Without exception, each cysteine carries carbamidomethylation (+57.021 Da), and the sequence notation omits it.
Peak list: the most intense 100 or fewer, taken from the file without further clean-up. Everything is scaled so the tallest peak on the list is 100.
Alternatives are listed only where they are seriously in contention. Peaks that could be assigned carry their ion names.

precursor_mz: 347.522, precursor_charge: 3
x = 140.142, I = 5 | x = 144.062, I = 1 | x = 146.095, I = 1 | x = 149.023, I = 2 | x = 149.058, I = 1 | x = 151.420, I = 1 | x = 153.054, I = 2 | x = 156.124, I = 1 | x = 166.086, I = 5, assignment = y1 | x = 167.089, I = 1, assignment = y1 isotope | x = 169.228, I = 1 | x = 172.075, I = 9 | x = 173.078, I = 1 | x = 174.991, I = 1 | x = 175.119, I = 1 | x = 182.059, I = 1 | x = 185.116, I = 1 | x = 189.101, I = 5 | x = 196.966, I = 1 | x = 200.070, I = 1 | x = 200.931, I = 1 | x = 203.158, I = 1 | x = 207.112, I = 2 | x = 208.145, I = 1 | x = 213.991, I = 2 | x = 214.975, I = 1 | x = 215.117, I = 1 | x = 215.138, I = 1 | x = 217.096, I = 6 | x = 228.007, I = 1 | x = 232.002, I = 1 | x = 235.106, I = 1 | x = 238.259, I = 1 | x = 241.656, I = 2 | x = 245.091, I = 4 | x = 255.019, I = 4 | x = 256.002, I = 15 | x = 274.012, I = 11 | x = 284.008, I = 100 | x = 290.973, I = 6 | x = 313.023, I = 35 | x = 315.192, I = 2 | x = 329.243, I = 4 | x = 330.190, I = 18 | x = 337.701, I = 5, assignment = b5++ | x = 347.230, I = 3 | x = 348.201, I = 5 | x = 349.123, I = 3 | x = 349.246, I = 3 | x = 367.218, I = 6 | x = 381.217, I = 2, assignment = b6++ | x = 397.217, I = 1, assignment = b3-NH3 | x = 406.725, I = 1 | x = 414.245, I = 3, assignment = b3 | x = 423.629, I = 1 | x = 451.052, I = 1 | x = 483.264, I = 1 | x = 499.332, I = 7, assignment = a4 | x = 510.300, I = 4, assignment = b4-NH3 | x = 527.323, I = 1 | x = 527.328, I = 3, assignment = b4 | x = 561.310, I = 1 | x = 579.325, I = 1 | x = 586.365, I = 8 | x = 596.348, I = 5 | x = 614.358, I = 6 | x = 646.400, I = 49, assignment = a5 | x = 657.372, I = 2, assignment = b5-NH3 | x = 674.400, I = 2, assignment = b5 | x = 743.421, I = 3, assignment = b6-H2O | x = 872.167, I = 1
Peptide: KREIFSNF
Probability: 0.90
Next best: -
Matched intensity: 22%; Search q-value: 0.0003; Organism: Homo sapiens; Stretches of unproven order: K1-E3

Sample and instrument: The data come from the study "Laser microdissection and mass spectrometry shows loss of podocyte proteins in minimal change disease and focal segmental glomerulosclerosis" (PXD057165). Species of origin: Homo sapiens. Conditions of this sample: material: kidney glomeruli (laser-microdissected, FFPE biopsy); clinical group: control (time zero kidney transplant). The peptides come from proteins digested with trypsin. Run on Q Exactive.